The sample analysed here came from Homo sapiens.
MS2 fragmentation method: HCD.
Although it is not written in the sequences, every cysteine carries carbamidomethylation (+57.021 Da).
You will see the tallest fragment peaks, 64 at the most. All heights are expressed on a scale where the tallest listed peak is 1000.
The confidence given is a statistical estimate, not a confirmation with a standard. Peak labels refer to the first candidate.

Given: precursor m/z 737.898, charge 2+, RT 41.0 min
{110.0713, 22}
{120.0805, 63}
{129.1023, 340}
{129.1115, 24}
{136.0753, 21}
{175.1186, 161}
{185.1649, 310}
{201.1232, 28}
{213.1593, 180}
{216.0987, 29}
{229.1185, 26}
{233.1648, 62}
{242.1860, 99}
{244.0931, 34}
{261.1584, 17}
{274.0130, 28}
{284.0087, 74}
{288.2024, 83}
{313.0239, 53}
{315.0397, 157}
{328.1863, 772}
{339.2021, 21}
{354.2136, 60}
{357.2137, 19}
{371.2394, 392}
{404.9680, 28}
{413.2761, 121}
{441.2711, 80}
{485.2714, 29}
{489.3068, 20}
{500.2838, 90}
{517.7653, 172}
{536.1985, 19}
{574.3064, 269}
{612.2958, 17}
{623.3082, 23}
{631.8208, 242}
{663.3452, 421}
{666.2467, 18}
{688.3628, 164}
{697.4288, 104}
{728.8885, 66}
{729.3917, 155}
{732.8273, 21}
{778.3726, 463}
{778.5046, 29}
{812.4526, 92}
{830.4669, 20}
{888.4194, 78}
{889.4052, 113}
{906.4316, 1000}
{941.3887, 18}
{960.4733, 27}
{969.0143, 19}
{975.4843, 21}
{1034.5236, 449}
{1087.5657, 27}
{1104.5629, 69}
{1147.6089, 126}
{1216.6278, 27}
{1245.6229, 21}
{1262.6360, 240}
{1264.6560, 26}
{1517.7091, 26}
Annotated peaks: 175.1186 y(1)+; 371.2394 y(3)+; 500.2838 y(4)+; 663.3452 y(5)+; 778.3726 y(6)+; 906.4316 y(7)+; 1034.5236 y(8)+; 517.7653 y(8)++; 1147.6089 y(9)+; 574.3064 y(9)++; 1262.6360 y(10)+; 631.8208 y(10)++; 688.3628 y(11)++; 213.1593 b(2)+; 328.1863 b(3)+; 441.2711 b(4)+; 697.4288 b(6)+; 812.4526 b(7)+; 1104.5629 b(9)+; 354.2136 y(3)-NH3+; 888.4194 y(7)-H2O+; 889.4052 y(7)-NH3+; 623.3082 y(10)-NH3++; 185.1649 a(2)+; 413.2761 a(4)+; 728.8885 prec-H2O++; 201.1232 internal LD-CO; 216.0987 internal QD-CO; 229.1185 internal LD; 242.1860 internal LK; 244.0931 internal QD; 357.2137 internal DLK; 485.2714 internal DLKQ; 536.1985 internal QDYE; 136.0753 imm(Y)
Top candidate: VLDLKQDYEPVR (secure)
Modified residues: none; Formula: C66H107N17O21; Theoretical neutral mass: 1473.7827 Da; Explained intensity: 82%; Bonds covered: 10 of 11; Protein match: Plasma membrane calcium-transporting ATPase 2 (ATP2B2, Q01814); Taxon: Homo sapiens; Residues the ladder does not order: P10-V11